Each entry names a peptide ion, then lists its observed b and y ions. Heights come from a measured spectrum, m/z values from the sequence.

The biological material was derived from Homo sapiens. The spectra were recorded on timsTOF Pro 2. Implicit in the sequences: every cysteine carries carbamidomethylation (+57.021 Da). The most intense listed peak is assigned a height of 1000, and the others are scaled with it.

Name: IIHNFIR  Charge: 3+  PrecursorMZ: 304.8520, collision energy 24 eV
mass: 288.203; int: 201; label: y2 | mass: 343.690; int: 334; label: y5^2 | mass: 400.232; int: 208; label: y6^2 | mass: 435.271; int: 296; label: y3 | mass: 549.314; int: 1000; label: y4 | mass: 686.373; int: 369; label: y5

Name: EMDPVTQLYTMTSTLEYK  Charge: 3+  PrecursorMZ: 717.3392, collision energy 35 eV
mass: 310.176; int: 530; label: y2 | mass: 376.117; int: 417; label: b3 | mass: 421.219; int: 623; label: y7^2 | mass: 439.219; int: 722; label: y3 | mass: 473.170; int: 649; label: b4 | mass: 552.303; int: 238; label: y4 | mass: 572.238; int: 682; label: b5 | mass: 618.794; int: 722; label: y10^2
mass: 653.350; int: 537; label: y5 | mass: 673.286; int: 311; label: b6 | mass: 740.383; int: 550; label: y6 | mass: 801.345; int: 1000; label: b7 | mass: 841.430; int: 868; label: y7 | mass: 887.950; int: 417; label: y15^2 | mass: 914.429; int: 298; label: b8 | mass: 972.471; int: 881; label: y8
mass: 1073.518; int: 662; label: y9 | mass: 1077.492; int: 417; label: b9 | mass: 1178.540; int: 377; label: b10 | mass: 1236.582; int: 351; label: y10 | mass: 1309.580; int: 411; label: b11 | mass: 1349.666; int: 497; label: y11

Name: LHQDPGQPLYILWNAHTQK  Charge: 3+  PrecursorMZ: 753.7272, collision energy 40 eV
mass: 251.150; int: 512; label: b2 | mass: 379.209; int: 483; label: b3 | mass: 388.688; int: 663; label: b7^2 | mass: 437.214; int: 773; label: b8^2 | mass: 494.236; int: 262; label: b4 | mass: 499.264; int: 576; label: y8^2 | mass: 513.278; int: 331; label: y4 | mass: 575.288; int: 401; label: b10^2
mass: 584.315; int: 203; label: y5 | mass: 648.310; int: 355; label: b6 | mass: 698.358; int: 1000; label: y6 | mass: 742.406; int: 419; label: y12^2 | mass: 776.369; int: 401; label: b7 | mass: 781.412; int: 424; label: b13^2 | mass: 838.433; int: 331; label: b14^2 | mass: 883.473; int: 779; label: y15^2
mass: 884.437; int: 52; label: y7 | mass: 940.986; int: 337; label: y16^2 | mass: 986.505; int: 314; label: b9 | mass: 997.521; int: 407; label: y8 | mass: 1110.605; int: 314; label: y9 | mass: 1262.653; int: 279; label: b11 | mass: 1273.669; int: 140; label: y10 | mass: 1483.806; int: 140; label: y12

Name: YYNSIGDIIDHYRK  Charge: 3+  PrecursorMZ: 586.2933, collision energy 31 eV
mass: 327.134; int: 265; label: b2 | mass: 441.177; int: 235; label: b3 | mass: 466.277; int: 372; label: y3 | mass: 472.769; int: 311; label: y7^2 | mass: 558.793; int: 61; label: y9^2 | mass: 603.336; int: 771; label: y4 | mass: 615.336; int: 271; label: y10^2 | mass: 658.852; int: 1000; label: y11^2
mass: 715.873; int: 366; label: y12^2 | mass: 718.363; int: 259; label: y5 | mass: 797.405; int: 287; label: y13^2 | mass: 805.884; int: 198; label: b13^2 | mass: 831.447; int: 354; label: y6 | mass: 944.531; int: 223; label: y7 | mass: 1059.558; int: 274; label: y8 | mass: 1116.580; int: 354; label: y9
mass: 1229.664; int: 177; label: y10 | mass: 1454.659; int: 27; label: b12 | mass: 1593.802; int: 27; label: y13

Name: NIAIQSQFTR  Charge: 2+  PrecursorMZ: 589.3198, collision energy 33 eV
mass: 228.134; int: 728; label: b2 | mass: 299.171; int: 318; label: b3 | mass: 423.235; int: 456; label: y3 | mass: 551.294; int: 295; label: y4 | mass: 638.326; int: 484; label: y5 | mass: 766.384; int: 1000; label: y6 | mass: 879.468; int: 820; label: y7 | mass: 950.505; int: 760; label: y8

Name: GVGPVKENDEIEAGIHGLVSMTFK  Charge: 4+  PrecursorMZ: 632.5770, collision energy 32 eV
mass: 294.181; int: 456; label: y2 | mass: 395.229; int: 261; label: y3 | mass: 410.240; int: 138; label: b5 | mass: 510.271; int: 539; label: y9^2 | mass: 513.249; int: 584; label: b10^2 | mass: 526.269; int: 487; label: y4 | mass: 595.324; int: 436; label: y11^2 | mass: 613.301; int: 297; label: y5
mass: 630.842; int: 651; label: y12^2 | mass: 667.377; int: 431; label: b7 | mass: 695.363; int: 1000; label: y13^2 | mass: 712.370; int: 226; label: y6 | mass: 751.905; int: 938; label: y14^2 | mass: 781.420; int: 497; label: b8 | mass: 816.427; int: 467; label: y15^2 | mass: 825.454; int: 272; label: y7
mass: 851.923; int: 400; label: b17^2 | mass: 873.940; int: 251; label: y16^2 | mass: 882.475; int: 364; label: y8 | mass: 896.447; int: 226; label: b9 | mass: 930.962; int: 56; label: y17^2 | mass: 995.483; int: 405; label: y18^2 | mass: 1001.516; int: 195; label: b20^2 | mass: 1019.534; int: 369; label: y9
mass: 1025.490; int: 287; label: b10 | mass: 1059.530; int: 482; label: y19^2 | mass: 1109.065; int: 277; label: y20^2 | mass: 1132.618; int: 292; label: y10 | mass: 1138.574; int: 205; label: b11 | mass: 1189.640; int: 97; label: y11 | mass: 1389.719; int: 385; label: y13

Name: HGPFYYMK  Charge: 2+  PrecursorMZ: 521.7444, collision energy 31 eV
mass: 147.113; int: 39; label: y1 | mass: 278.153; int: 247; label: y2 | mass: 439.209; int: 82; label: b4 | mass: 441.217; int: 290; label: y3 | mass: 602.272; int: 1000; label: b5 | mass: 604.280; int: 281; label: y4 | mass: 751.348; int: 216; label: y5 | mass: 765.336; int: 515; label: b6
mass: 848.401; int: 303; label: y6 | mass: 896.376; int: 203; label: b7 | mass: 905.423; int: 459; label: y7

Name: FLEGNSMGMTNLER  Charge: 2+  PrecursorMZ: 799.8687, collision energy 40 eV
mass: 261.160; int: 514; label: b2 | mass: 304.162; int: 729; label: y2 | mass: 417.246; int: 364; label: y3 | mass: 447.224; int: 486; label: b4 | mass: 531.289; int: 593; label: y4 | mass: 632.336; int: 807; label: y5 | mass: 648.299; int: 371; label: b6 | mass: 763.377; int: 493; label: y6
mass: 779.339; int: 543; label: b7 | mass: 820.398; int: 1000; label: y7 | mass: 951.439; int: 357; label: y8 | mass: 1038.471; int: 636; label: y9 | mass: 1152.514; int: 557; label: y10 | mass: 1209.535; int: 243; label: y11 | mass: 1338.578; int: 250; label: y12

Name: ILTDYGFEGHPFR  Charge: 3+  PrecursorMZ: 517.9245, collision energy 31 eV
mass: 227.175; int: 186; label: b2 | mass: 419.240; int: 1000; label: y3 | mass: 445.219; int: 309; label: y7^2 | mass: 473.730; int: 256; label: y8^2 | mass: 555.262; int: 394; label: y9^2 | mass: 556.299; int: 136; label: y4 | mass: 612.775; int: 107; label: y10^2 | mass: 613.320; int: 476; label: y5
mass: 663.299; int: 278; label: y11^2 | mass: 742.363; int: 293; label: y6 | mass: 889.432; int: 397; label: y7 | mass: 946.453; int: 306; label: y8 | mass: 1109.516; int: 151; label: y9 | mass: 1224.543; int: 161; label: y10 | mass: 1325.591; int: 110; label: y11

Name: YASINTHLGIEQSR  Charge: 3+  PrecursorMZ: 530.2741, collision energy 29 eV
mass: 322.140; int: 181; label: b3 | mass: 390.210; int: 380; label: y3 | mass: 394.190; int: 205; label: b7^2 | mass: 470.254; int: 249; label: y8^2 | mass: 519.252; int: 137; label: y4 | mass: 520.778; int: 195; label: y9^2 | mass: 549.267; int: 198; label: b5 | mass: 577.799; int: 312; label: y10^2
mass: 632.336; int: 337; label: y5 | mass: 634.341; int: 339; label: y11^2 | mass: 677.857; int: 1000; label: y12^2 | mass: 689.358; int: 581; label: y6 | mass: 713.376; int: 949; label: y13^2 | mass: 787.373; int: 195; label: b7 | mass: 802.442; int: 173; label: y7 | mass: 939.501; int: 305; label: y8
mass: 957.479; int: 198; label: b9 | mass: 1040.548; int: 107; label: y9 | mass: 1154.591; int: 171; label: y10